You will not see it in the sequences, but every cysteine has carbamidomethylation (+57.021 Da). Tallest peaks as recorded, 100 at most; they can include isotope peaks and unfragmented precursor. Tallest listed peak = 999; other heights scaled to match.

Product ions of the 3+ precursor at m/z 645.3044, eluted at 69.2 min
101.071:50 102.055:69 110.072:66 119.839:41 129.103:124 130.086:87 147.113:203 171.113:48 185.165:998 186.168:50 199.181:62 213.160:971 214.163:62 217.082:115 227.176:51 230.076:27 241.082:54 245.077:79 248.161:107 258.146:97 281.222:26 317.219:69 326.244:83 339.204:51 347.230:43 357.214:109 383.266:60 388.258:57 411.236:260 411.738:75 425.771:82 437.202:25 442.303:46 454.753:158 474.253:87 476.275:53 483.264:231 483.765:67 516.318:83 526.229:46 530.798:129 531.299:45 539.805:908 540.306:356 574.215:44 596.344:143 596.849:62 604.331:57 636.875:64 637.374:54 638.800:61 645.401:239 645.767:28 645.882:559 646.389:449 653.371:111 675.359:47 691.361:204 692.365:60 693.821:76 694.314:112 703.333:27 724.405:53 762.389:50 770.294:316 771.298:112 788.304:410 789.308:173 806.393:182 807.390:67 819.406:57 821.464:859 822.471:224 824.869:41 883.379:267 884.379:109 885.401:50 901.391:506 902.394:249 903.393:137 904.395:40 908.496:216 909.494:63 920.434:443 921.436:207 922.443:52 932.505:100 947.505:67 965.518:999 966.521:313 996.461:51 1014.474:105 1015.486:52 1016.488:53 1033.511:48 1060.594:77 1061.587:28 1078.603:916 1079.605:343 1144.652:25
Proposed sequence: EEEREDIINDSQEVTK
Probability correct: 99%
PTMs: none; Elemental formula: C78H128N22O35; Explained intensity: 28%; Bonds covered: 10 of 15; Protein: Calmodulin regulated spectrin associated protein 1 (CAMSAP1, A0A8V1AEP4); Position in protein: 990-1005; Organism: Gallus gallus; Measured neutral mass: 1932.891 Da
Annotated peaks: 901.39 b_7, 920.43 y_8, 788.30 b_6, 770.29 b_6-H2O, 883.38 b_7-H2O, 902.39 b_7 M+1, 921.44 y_8 M+1, 691.36 y_6, 147.11 y_1, 806.39 y_7, 789.31 b_6 M+1, 903.39 b_7 M+2, 129.10 y_1-H2O, 771.30 b_6-H2O M+1, 884.38 b_7-H2O M+1, 248.16 y_2, 1014.47 b_8, 130.09 y_1-NH3, 102.06 a_1, 807.39 y_7 M+1, 692.37 y_6 M+1, 604.33 y_5, 241.08 b_2-H2O, 476.28 y_4, 1016.49 y_9-NH3, 922.44 y_8 M+2, 1015.49 b_8 M+1, 996.46 b_8-H2O, 101.07 Q immonium, 885.40 b_15-H2O^2, 1033.51 y_9, 526.23 b_4-H2O, 347.23 y_3, 904.40 b_7 M+3
Further peaks fit a co-eluting peptide: VIIGSPAHQAGLK (2+, m/z 645.88): 213.16 b_2, 317.22 y_3, 326.24 b_3, 383.27 b_4, 388.26 y_4, 516.32 y_5, 653.37 y_6, 821.46 y_8, 908.50 y_9, 965.52 y_10, 1078.60 y_11, 1144.65 b_12

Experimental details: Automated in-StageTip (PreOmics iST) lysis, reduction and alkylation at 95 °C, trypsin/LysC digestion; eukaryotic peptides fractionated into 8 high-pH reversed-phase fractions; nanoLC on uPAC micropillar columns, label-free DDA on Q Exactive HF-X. Sample conditions: organism: Gallus gallus; fraction: high-pH fraction 7. The protein sample was treated with trypsin for digestion. Fragmentation mode: HCD.